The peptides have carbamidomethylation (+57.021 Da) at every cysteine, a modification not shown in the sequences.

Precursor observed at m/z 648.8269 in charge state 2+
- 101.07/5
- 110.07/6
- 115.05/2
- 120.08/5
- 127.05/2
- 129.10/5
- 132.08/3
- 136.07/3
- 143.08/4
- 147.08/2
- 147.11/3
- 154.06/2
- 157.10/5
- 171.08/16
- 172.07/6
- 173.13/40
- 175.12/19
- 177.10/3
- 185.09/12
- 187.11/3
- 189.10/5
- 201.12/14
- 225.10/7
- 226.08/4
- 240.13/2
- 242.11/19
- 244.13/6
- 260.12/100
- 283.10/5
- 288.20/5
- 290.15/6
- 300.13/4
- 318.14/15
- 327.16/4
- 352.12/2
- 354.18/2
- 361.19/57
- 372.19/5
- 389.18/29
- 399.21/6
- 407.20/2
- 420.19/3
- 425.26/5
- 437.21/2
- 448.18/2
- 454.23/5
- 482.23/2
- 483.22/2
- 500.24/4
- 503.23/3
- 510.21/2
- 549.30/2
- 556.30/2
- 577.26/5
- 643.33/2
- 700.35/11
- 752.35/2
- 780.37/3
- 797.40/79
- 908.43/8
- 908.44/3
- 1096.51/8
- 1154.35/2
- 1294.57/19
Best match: SIGNQPGSMHLR [near certain]
Monoisotopic mass: 1295.6405 Da; Bonds covered: 9 of 11; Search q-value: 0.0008; Source protein: Acetyl-CoA carboxylase (DASC09_011690, A0AAV5QGQ6); Protein positions: 1467-1478; Measured neutral mass: 1295.639 Da; Stretches of unproven order: S1-I2, G3-N4
Ion assignments: 101.07 is Q immonium, 110.07 is H immonium, 173.13 is a2, 175.12 is y1, 201.12 is b2, 240.13 is b3-18, 242.11 is PGS internal, 288.20 is y2, 300.13 is GNQ internal, 354.18 is b4-18, 372.19 is b4, 399.21 is y7^2+, 425.26 is y3, 454.23 is y8-18^2+, 483.22 is b5-17, 500.24 is b5, 510.21 is PGSMH internal, 556.30 is y4, 643.33 is y5, 700.35 is y6, 797.40 is y7, 908.44 is y8-17

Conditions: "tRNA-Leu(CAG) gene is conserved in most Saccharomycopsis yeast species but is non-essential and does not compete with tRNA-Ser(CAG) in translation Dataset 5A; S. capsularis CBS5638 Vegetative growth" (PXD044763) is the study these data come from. The sample analysed here came from Saccharomycopsis capsularis. The study asks whether the tRNA-Leu(CAG) gene retained in Saccharomycopsis yeasts takes part in translation of CUG codons, which are normally read as serine. This dataset holds proteomics of S. capsularis strain CBS5638 grown vegetatively, with peptide fractions and a whole cell lysate analysed to check whether CUG sites are translated as Ser or Leu. Cells scraped from YPD agar; Preomics iST lysis, LysC/trypsin digestion, with or without iST column fractionation; C18 nanoLC (60 or 180 min gradient) on Q Exactive, data-dependent top-12 HCD. For digestion, trypsin was used. Spectra from Q Exactive. Note that fragments of known charge are reported as if singly charged.